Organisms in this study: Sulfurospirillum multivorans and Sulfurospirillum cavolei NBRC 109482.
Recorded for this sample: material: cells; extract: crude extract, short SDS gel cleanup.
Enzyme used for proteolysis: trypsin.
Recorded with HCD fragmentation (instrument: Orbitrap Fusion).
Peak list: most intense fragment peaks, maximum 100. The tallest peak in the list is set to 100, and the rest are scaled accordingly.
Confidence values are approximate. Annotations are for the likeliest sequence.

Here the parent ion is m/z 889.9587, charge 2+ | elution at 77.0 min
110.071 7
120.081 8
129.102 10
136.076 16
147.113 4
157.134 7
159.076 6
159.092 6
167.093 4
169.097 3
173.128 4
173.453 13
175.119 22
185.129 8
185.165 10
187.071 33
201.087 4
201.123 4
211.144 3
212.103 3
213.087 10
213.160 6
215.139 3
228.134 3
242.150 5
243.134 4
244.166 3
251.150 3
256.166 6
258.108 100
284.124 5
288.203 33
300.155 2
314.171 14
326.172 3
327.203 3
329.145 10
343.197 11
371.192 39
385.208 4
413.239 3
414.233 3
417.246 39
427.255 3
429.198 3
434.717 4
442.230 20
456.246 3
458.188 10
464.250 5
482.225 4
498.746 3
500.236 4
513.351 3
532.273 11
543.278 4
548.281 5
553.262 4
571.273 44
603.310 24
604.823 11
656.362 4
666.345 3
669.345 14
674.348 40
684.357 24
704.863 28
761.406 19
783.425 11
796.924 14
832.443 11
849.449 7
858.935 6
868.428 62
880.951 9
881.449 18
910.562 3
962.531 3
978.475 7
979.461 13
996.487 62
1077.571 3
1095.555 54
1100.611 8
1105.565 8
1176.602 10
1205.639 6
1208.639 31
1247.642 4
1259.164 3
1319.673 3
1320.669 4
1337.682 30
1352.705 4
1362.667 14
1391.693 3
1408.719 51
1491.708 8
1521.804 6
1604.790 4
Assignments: 175.119 [y1 +R], 288.203 [y2 +L], 417.246 [y3 +E], 532.273 [y4 +D], 603.310 [y5 +A], 674.348 [y6 +A], 868.428 [y7 +H(cam)], 996.487 [y8 +Q], 498.746 [y8++], 1095.555 [y9 +V], 548.281 [y9++], 1208.639 [y10 +L], 604.823 [y10++], 1337.682 [y11 +E], 669.345 [y11++], 1408.719 [y12 +A], 704.863 [y12++], 1521.804 [y13 +I], 761.406 [y13++], 796.924 [y14++ +A], 832.443 [y15++ +A], 187.071 [b2 +DA], 258.108 [b3 +A], 371.192 [b4 +I], 442.230 [b5 +A], 571.273 [b6 +E], 684.357 [b7 +L], 783.425 [b8 +V], 1105.565 [b10 +QH(cam)], 1176.602 [b11 +A], 1247.642 [b12 +A], 1362.667 [b13 +D], 1491.708 [b14 +E], 1604.790 [b15 +L], 978.475 [y8-H2O], 979.461 [y8-NH3], 1319.673 [y11-H2O], 1391.693 [y12-NH3], 553.262 [b6-H2O], 666.345 [b7-H2O], 159.076 [a2], 343.197 [a4], 414.233 [a5], 543.278 [a6], 656.362 [a7], 1077.571 [a10], 880.951 [precursor-H2O++], 881.449 [precursor-NH3++], 157.134 [internal-AI-CO], 185.129 [internal-AI], 185.165 [internal-LV-CO], 201.087 [internal-AE], 213.160 [internal-LV], 215.139 [internal-EL-CO], 228.134 [internal-VQ], 243.134 [internal-EL], 256.166 [internal-AAI], 314.171 [internal-IAE], 327.203 [internal-AAIA], 385.208 [internal-AIAE], 413.239 [internal-AELV], 427.255 [internal-IAEL], 429.198 [internal-ADEL], 110.071 [H immonium], 1320.669 [y11-H2O isotope]
Peptide: DAAIAELVQH(cam)AADELR
P(correct): 90%
Molecular formula: C75H123N23O27; Precursor mass error: +3.9 ppm; Matched intensity: 85%; From protein: Ferritin-like protein (SMUL_1347, A0AA86DXX3); Taxon: Sulfurospirillum multivorans; Order not shown by the fragments: none